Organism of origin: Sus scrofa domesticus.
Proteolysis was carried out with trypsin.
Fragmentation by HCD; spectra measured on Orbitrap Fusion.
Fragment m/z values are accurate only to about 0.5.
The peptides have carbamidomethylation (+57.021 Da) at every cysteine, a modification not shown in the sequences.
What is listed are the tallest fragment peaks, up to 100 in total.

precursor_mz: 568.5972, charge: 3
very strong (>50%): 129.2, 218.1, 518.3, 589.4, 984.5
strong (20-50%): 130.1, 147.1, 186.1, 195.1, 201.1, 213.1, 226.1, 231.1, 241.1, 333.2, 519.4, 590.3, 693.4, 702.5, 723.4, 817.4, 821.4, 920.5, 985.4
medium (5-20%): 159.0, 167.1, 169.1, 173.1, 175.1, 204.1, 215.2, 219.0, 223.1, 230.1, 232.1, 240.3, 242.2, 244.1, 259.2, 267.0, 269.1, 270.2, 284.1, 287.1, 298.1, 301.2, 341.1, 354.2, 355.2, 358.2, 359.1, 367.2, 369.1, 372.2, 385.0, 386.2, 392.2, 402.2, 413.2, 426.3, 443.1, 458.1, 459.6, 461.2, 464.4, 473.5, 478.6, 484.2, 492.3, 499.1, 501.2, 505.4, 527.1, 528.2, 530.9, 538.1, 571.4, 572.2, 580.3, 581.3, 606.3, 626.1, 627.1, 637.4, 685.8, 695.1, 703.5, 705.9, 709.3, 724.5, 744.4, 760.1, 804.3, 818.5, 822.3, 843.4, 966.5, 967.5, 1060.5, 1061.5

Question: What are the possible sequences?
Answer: EEGDNVDKDLAGQDAK
Conf.: near certain, 99%

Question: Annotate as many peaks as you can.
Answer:
147.1: y1
218.1: y2
333.2: y3
461.2: y4
518.3: y5
589.4: y6
702.5: y7
817.4: y8
473.5: y9^2+
1060.5: y10
530.9: y10^2+
354.2: y10^3+
580.3: y11^2+
637.4: y12^2+
695.1: y13^2+
723.4: y14^2+
259.2: b2
129.2: y1-H2O
501.2: y5-NH3
572.2: y6-NH3
464.4: y9-H2O^2+
241.1: b2-H2O
298.1: b3-H2O
231.1: a2
519.4: y5 M+1
590.3: y6 M+1
703.5: y7 M+1
818.5: y8 M+1
1061.5: y10 M+1

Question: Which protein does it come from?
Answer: Annexin (A0A8D0QD53), residues 215 to 230 (shared; other genes: 5).

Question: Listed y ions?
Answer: y1, y2, y3, y4, y5, y6, y7, y8, y9, y10, y11, y12, y13 and y14.

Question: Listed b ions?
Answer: b2.